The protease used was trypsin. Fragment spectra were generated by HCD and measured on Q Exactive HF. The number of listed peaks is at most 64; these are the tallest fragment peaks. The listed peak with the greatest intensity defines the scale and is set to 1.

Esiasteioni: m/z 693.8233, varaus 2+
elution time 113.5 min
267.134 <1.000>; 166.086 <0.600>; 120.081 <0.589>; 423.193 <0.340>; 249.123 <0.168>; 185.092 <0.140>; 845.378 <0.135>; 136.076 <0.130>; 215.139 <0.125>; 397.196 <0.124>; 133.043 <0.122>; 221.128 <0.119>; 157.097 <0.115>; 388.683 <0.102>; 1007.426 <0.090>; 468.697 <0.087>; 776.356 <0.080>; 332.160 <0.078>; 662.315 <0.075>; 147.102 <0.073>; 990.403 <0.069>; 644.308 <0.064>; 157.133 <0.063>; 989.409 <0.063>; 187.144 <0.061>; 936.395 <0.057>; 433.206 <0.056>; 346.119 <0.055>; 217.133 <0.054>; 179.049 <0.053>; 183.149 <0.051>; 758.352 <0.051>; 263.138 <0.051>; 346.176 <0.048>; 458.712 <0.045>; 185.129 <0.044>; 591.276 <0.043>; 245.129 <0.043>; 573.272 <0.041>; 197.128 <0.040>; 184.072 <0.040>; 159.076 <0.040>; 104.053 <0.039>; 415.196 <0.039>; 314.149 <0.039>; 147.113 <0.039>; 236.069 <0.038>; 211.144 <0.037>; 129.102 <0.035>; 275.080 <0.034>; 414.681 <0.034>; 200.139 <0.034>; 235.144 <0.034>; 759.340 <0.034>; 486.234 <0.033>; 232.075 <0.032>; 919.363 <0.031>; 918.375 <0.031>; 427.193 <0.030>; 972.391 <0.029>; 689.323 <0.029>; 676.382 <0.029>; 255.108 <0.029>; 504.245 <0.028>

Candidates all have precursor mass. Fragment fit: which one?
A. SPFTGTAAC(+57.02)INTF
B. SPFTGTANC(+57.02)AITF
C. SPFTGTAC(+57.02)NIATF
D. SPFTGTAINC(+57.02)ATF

Final answer: B, SPFTGTANC(+57.02)AITF.

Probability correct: 0.99
Peak assignments:
- 120.081: immonium F
- 133.043: immonium C(cam)
- 157.097: a2+
- 157.133: int(AI-CO)
- 159.076: int(TG)
- 166.086: y1+
- 185.092: b2+
- 185.129: int(AI)
- 187.144: int(IT-CO)
- 197.128: int(IT-H2O)
- 215.139: int(IT)
- 217.133: int(PF-CO)
- 232.075: int(C(+57.02)A)
- 245.129: int(PF)
- 249.123: y2-H2O+
- 267.134: y2+
- 275.080: int(NC(+57.02))
- 314.149: b3-H2O+
- 332.160: b3+
- 346.119: int(ANC(+57.02))
- 346.176: int(PFT)
- 415.196: b4-H2O+
- 433.206: b4+
- 504.245: int(PFTGT)
- 573.272: b6-H2O+
- 591.276: b6+
- 644.308: b7-H2O+
- 662.315: b7+
- 758.352: b8-H2O+
- 776.356: b8+
- 918.375: b9-H2O+
- 919.363: b9-NH3+
- 936.395: b9+
- 989.409: b10-H2O+
- 990.403: b10-NH3+
- 1007.426: b10+